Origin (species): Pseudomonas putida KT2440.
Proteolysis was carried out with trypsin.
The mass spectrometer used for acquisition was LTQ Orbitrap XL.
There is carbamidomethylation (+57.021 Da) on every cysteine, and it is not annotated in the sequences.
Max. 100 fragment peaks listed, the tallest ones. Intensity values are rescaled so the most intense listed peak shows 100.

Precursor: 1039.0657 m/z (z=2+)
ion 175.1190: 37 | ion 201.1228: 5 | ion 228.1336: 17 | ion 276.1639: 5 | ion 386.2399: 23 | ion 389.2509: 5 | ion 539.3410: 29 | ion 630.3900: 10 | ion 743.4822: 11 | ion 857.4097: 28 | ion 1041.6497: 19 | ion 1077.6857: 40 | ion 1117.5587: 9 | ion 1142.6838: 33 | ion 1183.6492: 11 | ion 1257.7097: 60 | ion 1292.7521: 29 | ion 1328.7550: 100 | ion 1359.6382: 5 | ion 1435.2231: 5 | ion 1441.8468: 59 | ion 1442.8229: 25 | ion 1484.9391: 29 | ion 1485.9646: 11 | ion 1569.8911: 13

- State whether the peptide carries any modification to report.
  Modifications to report: none.

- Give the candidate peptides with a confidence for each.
    VSGTYQLADTGQILQLLTR (confidence 99%)

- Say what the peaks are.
  175.1190 y(1) | 276.1639 y(2) | 389.2509 y(3) | 630.3900 y(5) | 743.4822 y(6) | 1041.6497 y(9) | 1142.6838 y(10) | 1257.7097 y(11) | 1328.7550 y(12) | 1441.8468 y(13) | 1569.8911 y(14)

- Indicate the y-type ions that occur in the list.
  y1, y2, y3, y5, y6, y9, y10, y11, y12, y13 and y14.

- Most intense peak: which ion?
  Peak m/z 1328.7550 -> y(12): the last 12 residues (ADTGQILQLLTR), charge 1+.